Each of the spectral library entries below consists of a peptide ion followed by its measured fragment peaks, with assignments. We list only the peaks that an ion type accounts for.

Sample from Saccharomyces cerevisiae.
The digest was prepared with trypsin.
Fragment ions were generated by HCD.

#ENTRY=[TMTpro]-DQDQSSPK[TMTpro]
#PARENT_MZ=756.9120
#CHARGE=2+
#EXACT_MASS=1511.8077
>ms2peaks
m/z = 305.214 intensity = 1247 ann = cleaved tag
m/z = 420.242 intensity = 3700 ann = b1
m/z = 451.320 intensity = 1161 ann = y1
m/z = 548.301 intensity = 971 ann = b2
m/z = 548.373 intensity = 10000 ann = y2
m/z = 617.395 intensity = 306 ann = y3-H2O
m/z = 635.405 intensity = 2492 ann = y3
m/z = 663.327 intensity = 4974 ann = b3
m/z = 704.425 intensity = 219 ann = y4-H2O
m/z = 722.437 intensity = 2195 ann = y4
m/z = 747.906 intensity = 1535 ann = prec-H2O 2+
m/z = 748.398 intensity = 945 ann = prec-NH3 2+
m/z = 763.391 intensity = 637 ann = a4
m/z = 791.386 intensity = 2668 ann = b4
m/z = 832.484 intensity = 328 ann = y5-H2O
m/z = 833.470 intensity = 1008 ann = y5-NH3
m/z = 850.423 intensity = 576 ann = a5
m/z = 850.495 intensity = 2060 ann = y5
m/z = 860.408 intensity = 867 ann = b5-H2O
m/z = 878.417 intensity = 3016 ann = b5
m/z = 937.455 intensity = 1653 ann = a6
m/z = 947.438 intensity = 2406 ann = b6-H2O
m/z = 965.450 intensity = 5127 ann = b6
m/z = 965.524 intensity = 1076 ann = y6
m/z = 1062.499 intensity = 251 ann = b7
m/z = 1075.570 intensity = 290 ann = y7-H2O
m/z = 1076.556 intensity = 758 ann = y7-NH3
m/z = 1093.580 intensity = 1492 ann = y7
Chance of being right: 99%